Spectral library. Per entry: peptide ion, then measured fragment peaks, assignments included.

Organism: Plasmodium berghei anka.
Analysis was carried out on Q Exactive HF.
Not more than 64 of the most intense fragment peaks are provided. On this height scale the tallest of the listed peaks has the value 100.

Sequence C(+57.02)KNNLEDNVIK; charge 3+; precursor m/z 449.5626
102.055 24 imm E
129.102 27 y1-H2O
130.086 18 y1-NH3
133.043 14 a1
147.113 34 y1
186.123 5 internal-NV-CO
210.417 33
214.118 7 internal-NV
228.089 8
230.077 28 internal-DN
236.602 15
242.084 4
242.185 5 y2-H2O
250.599 8 b4-NH3(2+)
259.113 7 b4(2+)
260.197 45 y2
270.635 4
271.122 5 b2-H2O
272.105 6 b2-NH3
276.117 5
279.145 4
284.631 32
289.132 11 b2
293.144 71
298.628 5
301.151 5
301.658 57
307.142 12 b5-NH3(2+)
315.655 7 b5(2+)
329.145 29 internal-DNV
340.161 5
341.106 16 internal-EDN-H2O
357.665 8
359.119 28 internal-EDN
359.265 9 y3
368.150 6
385.178 11
403.175 18 b3
412.182 27
430.192 14
440.176 18
442.229 6 internal-DNVI
453.243 6
455.172 8
458.186 26 internal-EDNV
471.239 7
472.194 15
473.307 21 y4
483.168 14
489.223 5 a4
500.191 57 b4-NH3
501.189 14 b4-NH3 M+1
517.218 75 b4
517.300 5
518.214 24 b4 M+1
551.227 4
571.286 6
588.334 73 y5
596.249 7
613.277 8 b5-NH3
630.299 9 b5
699.366 34 y6-H2O
717.376 100 y6
727.360 6
Probability correct: 0.99

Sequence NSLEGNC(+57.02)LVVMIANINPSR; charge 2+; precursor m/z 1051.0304
167.924 4
173.129 5
174.088 5 a2
175.119 4 y1
183.114 4
202.081 16 b2
209.890 52
217.081 5
221.129 10
242.544 4
243.134 5 internal-LE
249.123 5
297.156 11 b3-H2O
298.140 5 b3-NH3
303.357 7
312.154 6 internal-SLE-H2O
315.166 25 b3
326.171 5
330.167 4 internal-SLE
340.191 5
342.180 4 y3-NH3
359.203 36 y3
444.206 9 b4
456.221 9 y4-NH3
473.247 39 y4
484.203 5 b5-NH3
501.229 4 b5
551.282 4
586.325 11 y5
598.244 6 b6-NH3
615.286 5 b6
617.308 5
643.254 4
667.264 5
683.333 5 y6-NH3
700.375 27 y6
701.369 8 y6 M+1
757.309 5
758.274 8 b7-NH3
771.411 63 y7
775.302 10 b7
779.430 6
780.335 5
842.393 4
884.492 42 y8
969.442 6 b9-H2O
970.428 5 b9-NH3
971.427 6 b9-NH3 M+1
1015.535 74 y9
1069.506 6 b10-NH3
1086.529 6 b10
1114.602 100 y10
1213.674 62 y11
1215.651 5
1222.580 5
1326.760 31 y12
1328.737 6
1486.774 29 y13
1600.817 13 y14
1657.842 36 y15
1786.882 16 y16
1787.903 20 y16 M+1
1788.864 5
Probability correct: 0.99

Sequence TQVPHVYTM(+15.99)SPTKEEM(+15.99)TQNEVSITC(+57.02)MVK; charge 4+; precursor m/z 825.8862
226.083 15 internal-NE-H2O
230.114 100 b2
235.119 27 internal-PH
244.093 16 internal-NE
246.181 7 y2
272.124 14
329.182 27 b3
334.188 11 internal-VPH
537.255 14 y4
553.248 10
563.294 6 b5
590.295 13
638.302 30 y5
654.297 35
656.290 7
662.362 20 b6
718.326 6
750.340 6
751.387 16 y6
767.374 17
789.022 12
790.413 26
808.382 8 b14(2+)
816.372 7
817.377 10
832.390 6
838.246 6
838.417 82 y7
854.411 64
873.421 8
889.479 12
908.454 7 b8-H2O
926.462 9 b8
937.487 42 y8
938.468 24
939.460 13
946.421 8 b16(2+)
953.483 27
971.488 11
979.944 7
988.448 6 b17-NH3(2+)
989.460 7
996.959 6 b17(2+)
1006.537 6
1010.443 7
1010.942 11
1057.506 8
1061.482 6
1066.523 12 y9
1067.544 7 y9 M+1
1075.479 6
1082.509 6
1110.500 6
1132.563 6
1144.536 8
1145.537 8
1160.535 10 b10
1163.530 7 y10-NH3
1174.533 7
1175.019 8
1180.561 18 y10
1181.581 8 y10 M+1
1182.558 9
1196.557 9
Probability correct: 0.90
Also possible: TQVPHVYTMSPTKEEM(+15.99)TQNEVSITC(+57.02)M(+15.99)VK, 0.05